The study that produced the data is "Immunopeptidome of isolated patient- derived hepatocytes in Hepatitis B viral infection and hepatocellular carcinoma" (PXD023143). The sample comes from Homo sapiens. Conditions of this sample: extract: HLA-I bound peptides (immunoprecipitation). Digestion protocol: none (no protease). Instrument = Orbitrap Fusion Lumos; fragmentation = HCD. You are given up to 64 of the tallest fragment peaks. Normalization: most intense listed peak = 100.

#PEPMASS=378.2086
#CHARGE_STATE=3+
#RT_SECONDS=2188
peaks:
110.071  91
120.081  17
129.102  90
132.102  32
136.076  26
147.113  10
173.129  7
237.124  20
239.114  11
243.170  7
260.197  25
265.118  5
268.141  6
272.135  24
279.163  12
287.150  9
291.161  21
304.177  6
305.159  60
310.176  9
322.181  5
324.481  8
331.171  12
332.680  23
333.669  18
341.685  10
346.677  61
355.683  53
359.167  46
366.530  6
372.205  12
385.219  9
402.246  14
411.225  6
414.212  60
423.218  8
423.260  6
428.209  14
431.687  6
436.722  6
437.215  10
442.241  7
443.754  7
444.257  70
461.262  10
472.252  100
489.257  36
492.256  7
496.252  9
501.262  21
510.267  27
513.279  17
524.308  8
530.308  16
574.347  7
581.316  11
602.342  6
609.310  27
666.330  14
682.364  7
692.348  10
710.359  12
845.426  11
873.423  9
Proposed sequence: RDSLHTYKL
Est. probability: 99%
Next best: none
PTMs: none | Matched intensity: 61% | Protein's organism: Homo sapiens | Neutral mass: 1131.604 Da | Residues whose order the peaks leave open: R1-D2
Fragment matches:
H immonium 110.071
y1 132.102
Y immonium 136.076
internal-TY-CO 237.124
internal-HT 239.114
y2-NH3 243.170
y2 260.197
internal-TY 265.118
b2 272.135
b5++ 305.159
y5-H2O++ 322.181
a3 331.171
b6-H2O++ 346.677
b6++ 355.683
b3 359.167
p-H2O+++ 372.205
y3 423.260
b7-H2O++ 428.209
b7++ 437.215
a4 444.257
b4 472.252
b8-H2O++ 492.256
b8++ 501.262
y4 524.308
a5 581.316
b5 609.310
a6 682.364
b6-H2O 692.348
b6 710.359
a7 845.426
b7 873.423